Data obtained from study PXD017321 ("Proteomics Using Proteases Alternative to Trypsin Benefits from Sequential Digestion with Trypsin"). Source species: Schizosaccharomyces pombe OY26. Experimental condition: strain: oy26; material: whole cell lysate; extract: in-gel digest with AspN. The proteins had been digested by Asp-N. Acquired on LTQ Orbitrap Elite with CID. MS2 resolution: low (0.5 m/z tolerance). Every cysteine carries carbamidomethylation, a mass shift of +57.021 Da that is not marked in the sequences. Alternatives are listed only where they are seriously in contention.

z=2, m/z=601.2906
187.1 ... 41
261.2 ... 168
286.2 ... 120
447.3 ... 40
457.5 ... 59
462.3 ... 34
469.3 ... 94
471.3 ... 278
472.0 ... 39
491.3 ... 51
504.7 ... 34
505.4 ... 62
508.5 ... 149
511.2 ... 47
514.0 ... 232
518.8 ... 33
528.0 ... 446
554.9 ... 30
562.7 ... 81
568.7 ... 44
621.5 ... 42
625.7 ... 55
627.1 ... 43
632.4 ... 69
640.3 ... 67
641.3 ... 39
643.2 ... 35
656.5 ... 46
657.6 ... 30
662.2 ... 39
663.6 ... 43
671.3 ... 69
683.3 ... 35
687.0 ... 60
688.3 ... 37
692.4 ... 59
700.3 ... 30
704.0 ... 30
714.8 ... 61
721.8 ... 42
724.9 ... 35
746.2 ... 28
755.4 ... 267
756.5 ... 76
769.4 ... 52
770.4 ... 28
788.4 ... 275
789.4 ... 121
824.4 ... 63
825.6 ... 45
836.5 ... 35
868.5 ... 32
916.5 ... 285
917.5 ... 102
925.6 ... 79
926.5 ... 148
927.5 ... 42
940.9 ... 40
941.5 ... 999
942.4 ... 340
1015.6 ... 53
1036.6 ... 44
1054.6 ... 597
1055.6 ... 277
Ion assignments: y2 (261.2), y3 (447.3), y6 (788.4), y7 (916.5), y8 (1015.6), y8^2+ (508.5), b2 (187.1), b3 (286.2), b6 (640.3), b7 (755.4), b8 (941.5), b8^2+ (471.3), b9 (1054.6), b9^2+ (528.0), b9-H2O (1036.6), b7 isotope (756.5), y6 isotope (789.4), y7 isotope (917.5), b8 isotope (942.4), b9 isotope (1055.6)
Candidate peptides:
1. DAVKPEDWLE | confident
Modifications: none
Calculated monoisotopic mass: 1200.5663 Da
Matched intensity: 67%
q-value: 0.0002
Taxon: Schizosaccharomyces pombe
Precursor neutral mass: 1200.567 Da
Residues whose order the peaks leave open: D1-A2, P5-E6